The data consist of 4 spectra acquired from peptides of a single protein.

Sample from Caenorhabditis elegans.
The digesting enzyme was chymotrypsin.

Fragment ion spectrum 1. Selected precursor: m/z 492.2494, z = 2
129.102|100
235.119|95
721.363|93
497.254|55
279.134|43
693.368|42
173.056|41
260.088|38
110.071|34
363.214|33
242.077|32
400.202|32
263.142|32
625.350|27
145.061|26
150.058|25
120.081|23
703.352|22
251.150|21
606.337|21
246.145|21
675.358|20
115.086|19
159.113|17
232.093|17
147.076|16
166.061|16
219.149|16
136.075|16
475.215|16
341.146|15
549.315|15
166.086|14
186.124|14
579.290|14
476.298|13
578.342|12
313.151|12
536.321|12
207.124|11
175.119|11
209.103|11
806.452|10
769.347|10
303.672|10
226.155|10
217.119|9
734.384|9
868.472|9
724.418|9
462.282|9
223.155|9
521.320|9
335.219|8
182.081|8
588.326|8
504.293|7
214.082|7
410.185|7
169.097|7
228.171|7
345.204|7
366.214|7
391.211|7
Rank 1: DGSVKPHLM
Confidence: 90%
Fragment matches: 150.058 [y1]; 263.142 [y2]; 400.202 [y3]; 497.254 [y4]; 625.350 [y5]; 724.418 [y6]; 868.472 [y8]; 173.056 [b2]; 260.088 [b3]; 721.363 [b7]; 242.077 [b3-H2O]; 341.146 [b4-H2O]; 703.352 [b7-H2O]; 145.061 [a2]; 232.093 [a3]; 693.368 [a7]; 363.214 [int. KPH]; 462.282 [int. VKPH]; 476.298 [int. KPHL]; 110.071 [imm H]

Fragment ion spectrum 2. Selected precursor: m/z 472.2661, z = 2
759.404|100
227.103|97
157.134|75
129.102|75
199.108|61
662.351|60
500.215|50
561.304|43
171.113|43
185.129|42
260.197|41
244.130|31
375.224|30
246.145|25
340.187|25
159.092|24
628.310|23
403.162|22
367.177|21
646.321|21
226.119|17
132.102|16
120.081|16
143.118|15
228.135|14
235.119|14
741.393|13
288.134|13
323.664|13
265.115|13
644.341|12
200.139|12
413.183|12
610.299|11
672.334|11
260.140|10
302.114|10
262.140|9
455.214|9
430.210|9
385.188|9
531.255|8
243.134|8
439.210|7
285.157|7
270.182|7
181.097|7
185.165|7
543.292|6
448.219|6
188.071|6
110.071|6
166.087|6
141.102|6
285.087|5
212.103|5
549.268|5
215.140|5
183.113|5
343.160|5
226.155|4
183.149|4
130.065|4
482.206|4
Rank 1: LAPTWDKL
Confidence: 99%
Fragment matches: 132.102 [y1]; 260.197 [y2]; 375.224 [y3]; 561.304 [y4]; 662.351 [y5]; 759.404 [y6]; 185.129 [b2]; 543.292 [y4-H2O]; 644.341 [y5-H2O]; 741.393 [y6-H2O]; 157.134 [a2]; 367.177 [int. PTW-H2O]; 385.188 [int. PTW]; 403.162 [int. TWD]; 430.210 [int. WDK]; 500.215 [int. PTWD]; 531.255 [int. TWDK]; 628.310 [int. PTWDK]; 159.092 [imm W]

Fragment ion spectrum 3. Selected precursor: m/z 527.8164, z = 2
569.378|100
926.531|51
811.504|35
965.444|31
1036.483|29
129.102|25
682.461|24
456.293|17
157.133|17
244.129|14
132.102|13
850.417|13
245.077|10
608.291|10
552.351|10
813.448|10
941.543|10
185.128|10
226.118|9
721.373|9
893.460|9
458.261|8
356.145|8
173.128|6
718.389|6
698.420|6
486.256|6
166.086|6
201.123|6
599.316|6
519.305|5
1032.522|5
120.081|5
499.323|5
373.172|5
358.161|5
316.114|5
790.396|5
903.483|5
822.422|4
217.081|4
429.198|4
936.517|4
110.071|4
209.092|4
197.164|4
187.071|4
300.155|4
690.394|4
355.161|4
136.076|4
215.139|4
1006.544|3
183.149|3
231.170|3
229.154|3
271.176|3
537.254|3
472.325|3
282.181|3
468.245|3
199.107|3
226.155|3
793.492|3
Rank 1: KDELPAIRL
Confidence: 99%
Fragment matches: 132.102 [y1]; 472.325 [y4]; 569.378 [y5]; 682.461 [y6]; 811.504 [y7]; 926.531 [y8]; 244.129 [b2]; 373.172 [b3]; 486.256 [b4]; 271.176 [y2-NH3]; 552.351 [y5-NH3]; 793.492 [y7-H2O]; 226.118 [b2-H2O]; 355.161 [b3-H2O]; 356.145 [b3-NH3]; 468.245 [b4-H2O]; 458.261 [a4]; 519.305 [parent-NH3++]; 157.133 [int. AI-CO]; 185.128 [int. AI]; 217.081 [int. DE-CO]; 245.077 [int. DE]; 282.181 [int. LPA]; 358.161 [int. DEL]

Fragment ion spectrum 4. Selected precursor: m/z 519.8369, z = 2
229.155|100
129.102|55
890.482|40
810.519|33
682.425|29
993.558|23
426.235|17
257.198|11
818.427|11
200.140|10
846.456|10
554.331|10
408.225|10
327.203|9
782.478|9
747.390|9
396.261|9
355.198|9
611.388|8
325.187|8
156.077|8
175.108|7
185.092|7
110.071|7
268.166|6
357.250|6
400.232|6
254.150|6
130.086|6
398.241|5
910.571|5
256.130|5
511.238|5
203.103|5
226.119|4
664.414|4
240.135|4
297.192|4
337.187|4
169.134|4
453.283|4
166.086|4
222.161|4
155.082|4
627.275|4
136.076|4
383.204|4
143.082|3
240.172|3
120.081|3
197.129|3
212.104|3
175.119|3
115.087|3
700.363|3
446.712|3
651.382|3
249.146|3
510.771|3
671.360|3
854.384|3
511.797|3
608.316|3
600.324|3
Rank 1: KKTGPVAKPL
Confidence: 99%
Fragment matches: 229.155 [y2]; 357.250 [y3]; 782.478 [y8]; 910.571 [y9]; 257.198 [b2]; 611.388 [b6]; 682.425 [b7]; 810.519 [b8]; 240.172 [b2-NH3]; 398.241 [b4-NH3]; 297.192 [b6-H2O++]; 664.414 [b7-H2O]; 254.150 [int. GPV]; 256.130 [int. TGP]; 268.166 [int. PVA]; 325.187 [int. GPVA]; 355.198 [int. TGPV]; 396.261 [int. PVAK]

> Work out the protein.
Protein disulfide-isomerase 2 (pdi-2, Q17770).

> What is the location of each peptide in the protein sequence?
KKTGPVAKPL (127-136), KDELPAIRL (305-313), DGSVKPHLM (344-352), LAPTWDKL (399-406).

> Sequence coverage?
In residues: 36 of 493, or 7%.